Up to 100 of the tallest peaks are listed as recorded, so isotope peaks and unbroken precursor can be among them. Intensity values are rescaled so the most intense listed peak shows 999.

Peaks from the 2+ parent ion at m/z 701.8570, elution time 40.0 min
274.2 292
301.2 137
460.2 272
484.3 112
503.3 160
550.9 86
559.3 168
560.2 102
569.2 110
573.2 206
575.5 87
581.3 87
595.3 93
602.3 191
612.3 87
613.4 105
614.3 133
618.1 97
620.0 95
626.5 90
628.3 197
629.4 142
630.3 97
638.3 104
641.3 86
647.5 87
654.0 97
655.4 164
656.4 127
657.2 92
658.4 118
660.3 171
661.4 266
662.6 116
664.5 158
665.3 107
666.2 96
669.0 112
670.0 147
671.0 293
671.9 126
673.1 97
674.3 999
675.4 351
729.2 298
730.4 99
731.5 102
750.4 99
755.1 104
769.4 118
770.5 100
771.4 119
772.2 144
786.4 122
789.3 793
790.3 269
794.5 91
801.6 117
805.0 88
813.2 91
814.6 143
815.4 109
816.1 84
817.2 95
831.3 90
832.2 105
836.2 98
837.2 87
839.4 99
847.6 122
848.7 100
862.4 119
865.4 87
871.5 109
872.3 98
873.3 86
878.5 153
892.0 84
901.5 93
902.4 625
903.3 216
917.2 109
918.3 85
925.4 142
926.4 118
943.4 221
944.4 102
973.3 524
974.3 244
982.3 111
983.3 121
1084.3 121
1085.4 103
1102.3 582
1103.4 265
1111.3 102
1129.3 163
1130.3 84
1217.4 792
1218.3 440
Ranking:
- (+57.02)-KDEALDTLGEVR [uncertain, 60%]
- K(+57.02)DEALDTLGEVR [outside chance, 10%]
These differ only in where the modification sits.
Observed mass: 1401.699 Da
Peak identities (top candidate):
y2: 274.2
y4: 460.2
y5: 573.2
y6: 674.3
y7: 789.3
y8: 902.4
y9: 973.3
y10: 1102.3
y11: 1217.4
b2: 301.2
b5: 614.3
b6: 729.2
b8: 943.4
b10: 1129.3
b8-H2O: 925.4
b9-H2O: 982.3
b9-NH3: 983.3
b10-H2O: 1111.3
y6 13C: 675.4
b6 13C: 730.4
y7 13C: 790.3
y8 13C: 903.3
b8 13C: 944.4
y9 13C: 974.3
y10 13C: 1103.4
b10 13C: 1130.3
y11 13C: 1218.3

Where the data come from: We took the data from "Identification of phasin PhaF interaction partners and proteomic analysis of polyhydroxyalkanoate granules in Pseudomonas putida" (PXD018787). The sample was prepared from Pseudomonas putida KT2440. Sample details: strain: KT2440; material: soluble cell lysate, Ni-Sepharose eluate; treatment: His6-PhaF bait pull-down; medium: M63 nitrogen-limited minimal medium with 15 mM sodium octanoate; time: 24 hours; extract: Ni-Sepharose affinity elution. Protein digestion was performed with trypsin. Fragment spectra were generated by CID and measured on LTQ Orbitrap Velos. Low-resolution MS/MS; allow 0.5 m/z on fragment masses.